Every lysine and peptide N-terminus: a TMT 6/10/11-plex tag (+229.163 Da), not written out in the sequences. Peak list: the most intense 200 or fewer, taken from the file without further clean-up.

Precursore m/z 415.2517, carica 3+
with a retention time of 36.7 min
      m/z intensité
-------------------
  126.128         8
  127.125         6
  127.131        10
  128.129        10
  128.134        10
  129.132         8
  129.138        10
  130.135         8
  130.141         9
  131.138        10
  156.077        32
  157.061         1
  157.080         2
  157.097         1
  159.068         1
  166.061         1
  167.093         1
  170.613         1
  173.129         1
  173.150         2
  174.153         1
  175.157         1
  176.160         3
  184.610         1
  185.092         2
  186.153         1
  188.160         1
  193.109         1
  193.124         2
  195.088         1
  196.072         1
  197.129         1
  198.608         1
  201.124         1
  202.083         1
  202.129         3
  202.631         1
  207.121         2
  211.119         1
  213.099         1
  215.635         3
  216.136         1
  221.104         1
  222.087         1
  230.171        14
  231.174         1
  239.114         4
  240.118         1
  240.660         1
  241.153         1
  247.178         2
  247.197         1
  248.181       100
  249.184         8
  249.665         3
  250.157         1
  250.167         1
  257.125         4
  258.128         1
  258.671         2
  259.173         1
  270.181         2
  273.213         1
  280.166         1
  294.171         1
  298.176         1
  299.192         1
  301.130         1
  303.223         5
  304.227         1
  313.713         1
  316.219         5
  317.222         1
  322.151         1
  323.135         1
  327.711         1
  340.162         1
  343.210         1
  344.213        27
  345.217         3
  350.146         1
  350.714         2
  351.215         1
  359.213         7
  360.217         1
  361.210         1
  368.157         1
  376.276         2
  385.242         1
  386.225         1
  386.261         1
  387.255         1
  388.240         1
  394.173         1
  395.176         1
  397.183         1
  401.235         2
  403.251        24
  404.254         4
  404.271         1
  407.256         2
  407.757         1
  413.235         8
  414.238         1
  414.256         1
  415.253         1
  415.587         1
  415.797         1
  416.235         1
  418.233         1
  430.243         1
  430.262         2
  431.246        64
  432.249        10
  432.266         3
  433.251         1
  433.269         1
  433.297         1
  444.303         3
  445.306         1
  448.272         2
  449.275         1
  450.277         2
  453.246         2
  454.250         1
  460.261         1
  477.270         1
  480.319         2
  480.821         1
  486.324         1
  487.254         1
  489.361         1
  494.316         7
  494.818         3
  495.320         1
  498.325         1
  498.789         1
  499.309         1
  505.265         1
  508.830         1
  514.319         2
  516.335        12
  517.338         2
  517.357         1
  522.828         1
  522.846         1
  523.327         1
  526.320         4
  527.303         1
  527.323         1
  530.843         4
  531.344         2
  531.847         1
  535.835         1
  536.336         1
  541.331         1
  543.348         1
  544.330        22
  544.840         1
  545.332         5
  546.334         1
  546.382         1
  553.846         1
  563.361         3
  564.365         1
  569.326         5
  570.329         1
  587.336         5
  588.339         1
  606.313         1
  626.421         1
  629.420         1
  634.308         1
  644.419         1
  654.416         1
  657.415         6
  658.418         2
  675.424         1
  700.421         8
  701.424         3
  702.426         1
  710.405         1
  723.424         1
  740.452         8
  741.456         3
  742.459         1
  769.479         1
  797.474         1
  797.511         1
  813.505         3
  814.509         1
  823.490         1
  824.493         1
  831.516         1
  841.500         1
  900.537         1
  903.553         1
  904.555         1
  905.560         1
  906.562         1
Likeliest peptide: NSRILQQR
Probability correct: 75%
Measured neutral mass: 1242.733 Da
Assignments: 126.128 reporter ion, 127.125 reporter ion, 127.131 reporter ion, 128.129 reporter ion, 128.134 reporter ion, 129.132 reporter ion, 129.138 reporter ion, 130.135 reporter ion, 130.141 reporter ion, 131.138 reporter ion, 294.171 b3++, 316.219 a1, 317.222 a1 iso1, 344.213 b1, 345.217 b1 iso1, 350.714 b4++, 351.215 b4++ iso1, 403.251 a2, 404.254 a2 iso1, 407.256 b5++, 407.757 b5++ iso1, 413.235 b2-H2O, 414.238 b2-H2O iso1, 431.246 b2, 432.249 b2 iso1, 433.251 b2 iso2, 526.320 b7-H2O++, 544.330 y4, 545.332 y4 iso1, 546.334 y4 iso2, 569.326 b3-H2O, 570.329 b3-H2O iso1, 587.336 b3, 588.339 b3 iso1, 657.415 y5, 658.418 y5 iso1, 700.421 b4, 701.424 b4 iso1, 702.426 b4 iso2, 813.505 b5, 814.509 b5 iso1, 900.537 y7

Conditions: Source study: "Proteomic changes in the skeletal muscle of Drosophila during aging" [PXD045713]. The analysed material came from Drosophila melanogaster. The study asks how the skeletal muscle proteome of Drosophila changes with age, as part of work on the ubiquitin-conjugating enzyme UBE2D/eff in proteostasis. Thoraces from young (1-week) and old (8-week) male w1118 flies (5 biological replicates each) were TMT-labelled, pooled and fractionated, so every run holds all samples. The sample: run type: fraction series; strain: w1118; material: thorax (skeletal muscle), male; mixed conditions: age 1 week and 8 weeks; fraction: 7. The protease here was trypsin. Fragment spectra were generated by HCD and measured on Orbitrap Fusion.